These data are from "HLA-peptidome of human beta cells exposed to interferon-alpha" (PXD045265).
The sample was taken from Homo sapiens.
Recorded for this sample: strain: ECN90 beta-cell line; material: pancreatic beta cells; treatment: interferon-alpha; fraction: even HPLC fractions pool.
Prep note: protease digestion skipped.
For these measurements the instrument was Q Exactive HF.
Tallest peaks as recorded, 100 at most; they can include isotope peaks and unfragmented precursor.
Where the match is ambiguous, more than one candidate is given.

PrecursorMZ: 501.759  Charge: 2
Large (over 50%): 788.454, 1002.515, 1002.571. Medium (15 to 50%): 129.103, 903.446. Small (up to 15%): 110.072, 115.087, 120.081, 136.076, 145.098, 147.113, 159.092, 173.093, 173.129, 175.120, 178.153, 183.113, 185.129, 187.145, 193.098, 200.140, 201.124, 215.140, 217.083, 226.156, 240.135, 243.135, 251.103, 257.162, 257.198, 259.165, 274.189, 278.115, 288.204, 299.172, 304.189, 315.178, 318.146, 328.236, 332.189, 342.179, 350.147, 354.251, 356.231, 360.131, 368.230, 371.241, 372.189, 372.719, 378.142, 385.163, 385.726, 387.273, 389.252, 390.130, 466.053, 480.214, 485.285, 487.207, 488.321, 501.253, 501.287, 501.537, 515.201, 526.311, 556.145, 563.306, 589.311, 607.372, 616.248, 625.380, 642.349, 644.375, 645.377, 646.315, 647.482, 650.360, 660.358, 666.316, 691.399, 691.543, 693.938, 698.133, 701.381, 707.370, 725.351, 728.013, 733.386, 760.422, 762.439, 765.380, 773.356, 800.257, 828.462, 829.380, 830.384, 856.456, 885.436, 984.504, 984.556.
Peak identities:
110.07	immonium H
257.16	y2-NH3
274.19	y2
304.19	y5-H2O²⁺
350.15	a3
360.13	b3-H2O
372.72	y6-H2O²⁺
378.14	b3
387.27	y3
487.21	a4
488.32	y4
515.20	b4
607.37	y5-H2O
616.25	b5
625.38	y5
762.44	y6
885.44	b7
1002.52	precursor
ID: (-17.03)-QEHHTLRV
Confidence in the match: 0.90
Other candidates: none close
PTMs: cyclisation to pyroglutamate on the N-terminus
Molecular formula: C43H67N15O13
Intensity explained: 31%
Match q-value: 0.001
Measured neutral mass: 1001.503 Da
Order not fixed by the main ion series: Q1-E2